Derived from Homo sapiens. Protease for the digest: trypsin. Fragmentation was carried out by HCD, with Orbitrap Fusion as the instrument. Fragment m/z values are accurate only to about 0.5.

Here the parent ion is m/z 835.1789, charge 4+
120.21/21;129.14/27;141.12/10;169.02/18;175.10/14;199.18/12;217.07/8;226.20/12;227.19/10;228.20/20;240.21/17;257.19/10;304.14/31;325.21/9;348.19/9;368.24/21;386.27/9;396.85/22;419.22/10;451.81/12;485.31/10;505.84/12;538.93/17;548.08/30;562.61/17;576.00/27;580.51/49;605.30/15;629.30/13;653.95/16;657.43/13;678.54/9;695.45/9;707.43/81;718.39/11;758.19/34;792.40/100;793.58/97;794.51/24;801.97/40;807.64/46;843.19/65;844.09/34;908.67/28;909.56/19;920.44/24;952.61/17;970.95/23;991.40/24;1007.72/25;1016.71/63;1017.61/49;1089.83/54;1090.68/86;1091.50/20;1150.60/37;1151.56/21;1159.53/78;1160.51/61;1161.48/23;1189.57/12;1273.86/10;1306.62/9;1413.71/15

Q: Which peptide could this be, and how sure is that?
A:
* KEKPLIQHPIDSQVAMSEFPAAQPLYDER, probability 99%

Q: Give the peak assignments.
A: 120.21 imm(F), 175.10 y1, 240.21 b2-H2O, 304.14 y2, 348.19 y5++, 368.24 b3-H2O, 386.27 b3, 396.85 y6++, 419.22 y3 or b7++, 538.93 b14+++, 562.61 b15+++, 580.51 y10++, 653.95 y11++, 695.45 y5, 718.39 y12++, 758.19 b13++, 792.40 y6, 807.64 b14++, 843.19 b15++, 908.67 b16++, 920.44 y7, 991.40 y8, 1007.72 b18-H2O++, 1016.71 b18++, 1089.83 b19++, 1159.53 y10, 1160.51 y10 M+1, 1273.86 b23++, 1306.62 y11